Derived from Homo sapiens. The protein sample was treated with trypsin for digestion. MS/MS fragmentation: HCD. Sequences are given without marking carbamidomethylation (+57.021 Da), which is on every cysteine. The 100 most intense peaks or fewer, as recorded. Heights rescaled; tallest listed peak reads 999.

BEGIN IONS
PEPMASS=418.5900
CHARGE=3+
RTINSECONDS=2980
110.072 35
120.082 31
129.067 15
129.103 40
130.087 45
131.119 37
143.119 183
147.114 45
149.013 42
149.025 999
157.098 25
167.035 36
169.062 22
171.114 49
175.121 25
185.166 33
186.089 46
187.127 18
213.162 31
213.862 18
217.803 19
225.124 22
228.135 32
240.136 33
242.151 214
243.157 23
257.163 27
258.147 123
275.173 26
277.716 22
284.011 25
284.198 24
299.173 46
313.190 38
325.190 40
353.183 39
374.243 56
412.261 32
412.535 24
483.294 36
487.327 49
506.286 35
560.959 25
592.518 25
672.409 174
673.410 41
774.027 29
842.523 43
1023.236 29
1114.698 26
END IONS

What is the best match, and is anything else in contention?
AVLQAVGQLVQK
Posterior probability: 0.90

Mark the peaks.
147.11 → y1 +K
275.17 → y2 +Q
374.24 → y3 +V
487.33 → y4 +L
672.41 → y6 +GQ
842.52 → y8 +AV
171.11 → b2 +AV
284.20 → b3 +L
412.26 → b4 +Q
483.29 → b5 +A
129.10 → y1-H2O
130.09 → y1-NH3
257.16 → y2-H2O
258.15 → y2-NH3
143.12 → a2
228.14 → int(AVG)
299.17 → int(QAV)
313.19 → int(LQA)
673.41 → y6 iso1